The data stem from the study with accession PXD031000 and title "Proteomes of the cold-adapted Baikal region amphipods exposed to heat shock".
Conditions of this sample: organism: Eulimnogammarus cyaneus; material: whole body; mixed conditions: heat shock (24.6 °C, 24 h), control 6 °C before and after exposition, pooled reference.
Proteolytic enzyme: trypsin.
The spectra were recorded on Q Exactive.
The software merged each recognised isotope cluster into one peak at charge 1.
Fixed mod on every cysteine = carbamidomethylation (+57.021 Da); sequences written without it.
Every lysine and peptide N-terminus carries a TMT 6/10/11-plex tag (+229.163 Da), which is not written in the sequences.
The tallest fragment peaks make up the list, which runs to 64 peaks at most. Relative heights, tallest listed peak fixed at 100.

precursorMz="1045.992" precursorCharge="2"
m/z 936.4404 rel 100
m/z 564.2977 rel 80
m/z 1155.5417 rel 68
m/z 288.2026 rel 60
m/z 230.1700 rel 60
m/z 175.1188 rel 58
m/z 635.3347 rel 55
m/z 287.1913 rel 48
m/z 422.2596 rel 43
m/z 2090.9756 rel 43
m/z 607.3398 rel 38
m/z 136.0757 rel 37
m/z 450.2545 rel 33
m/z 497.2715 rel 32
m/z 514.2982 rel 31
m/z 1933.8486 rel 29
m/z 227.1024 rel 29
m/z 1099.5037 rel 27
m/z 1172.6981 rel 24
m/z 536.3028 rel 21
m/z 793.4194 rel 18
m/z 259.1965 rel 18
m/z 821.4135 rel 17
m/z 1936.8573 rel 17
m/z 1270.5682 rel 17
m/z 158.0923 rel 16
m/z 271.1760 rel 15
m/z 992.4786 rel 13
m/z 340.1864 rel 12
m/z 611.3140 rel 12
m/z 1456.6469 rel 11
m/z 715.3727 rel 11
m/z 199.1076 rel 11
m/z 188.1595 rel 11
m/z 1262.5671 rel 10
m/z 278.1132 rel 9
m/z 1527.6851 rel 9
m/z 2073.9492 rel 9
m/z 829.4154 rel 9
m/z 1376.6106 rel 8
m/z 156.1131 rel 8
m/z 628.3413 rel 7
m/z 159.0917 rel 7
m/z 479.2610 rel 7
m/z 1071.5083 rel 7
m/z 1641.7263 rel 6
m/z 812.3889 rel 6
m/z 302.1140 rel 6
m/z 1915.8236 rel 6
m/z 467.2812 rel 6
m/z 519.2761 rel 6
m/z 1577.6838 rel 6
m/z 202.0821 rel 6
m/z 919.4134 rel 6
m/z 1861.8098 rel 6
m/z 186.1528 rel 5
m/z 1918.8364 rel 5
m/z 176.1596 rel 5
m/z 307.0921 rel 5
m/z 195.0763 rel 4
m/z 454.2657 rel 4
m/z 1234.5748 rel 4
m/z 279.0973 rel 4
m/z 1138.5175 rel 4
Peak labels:
| m/z | ion |
|---|---|
| 136.0757 | immonium Y |
| 158.0923 | y(1)-17 |
| 159.0917 | immonium W |
| 175.1188 | y(1) |
| 199.1076 | internal PE-28 |
| 202.0821 | internal NS |
| 227.1024 | internal PE |
| 230.1700 | cleaved tag |
| 259.1965 | a(1) |
| 271.1760 | y(2)-17 |
| 278.1132 | internal YN |
| 279.0973 | internal DY |
| 287.1913 | b(1) |
| 288.2026 | y(2) |
| 302.1140 | internal WD |
| 340.1864 | internal PEL |
| 422.2596 | a(2) |
| 450.2545 | b(2) |
| 497.2715 | y(4)-17 |
| 514.2982 | y(4) |
| 536.3028 | a(3) |
| 564.2977 | b(3) |
| 607.3398 | a(4) |
| 611.3140 | y(5)-17 |
| 628.3413 | y(5) |
| 635.3347 | b(4) |
| 715.3727 | y(6) |
| 793.4194 | a(5) |
| 812.3889 | y(7)-17 |
| 821.4135 | b(5) |
| 829.4154 | y(7) |
| 919.4134 | b(6)-17 |
| 936.4404 | b(6) |
| 992.4786 | y(8) |
| 1071.5083 | a(7) |
| 1099.5037 | b(7) |
| 1138.5175 | y(9)-17 |
| 1155.5417 | y(9) |
| 1234.5748 | a(8) |
| 1262.5671 | b(8) |
| 1270.5682 | y(10) |
| 1376.6106 | b(9) |
| 1456.6469 | y(11) |
| 1527.6851 | y(12) |
| 1577.6838 | b(11) |
| 1641.7263 | y(13) |
| 2090.9756 | precursor |
Plausible peptides:
  GYNAWDYYNSNPELR	confident
Modified residues: only the fixed ones | Chemical formula: C92[13C]4H132N23[15N]O29 | Calculated mass: 2089.9697 Da | Intensity explained: 88% | Bonds covered: 13 of 14 | Precursor neutral mass: 2089.969 Da | Residues the ladder does not order: P12-E13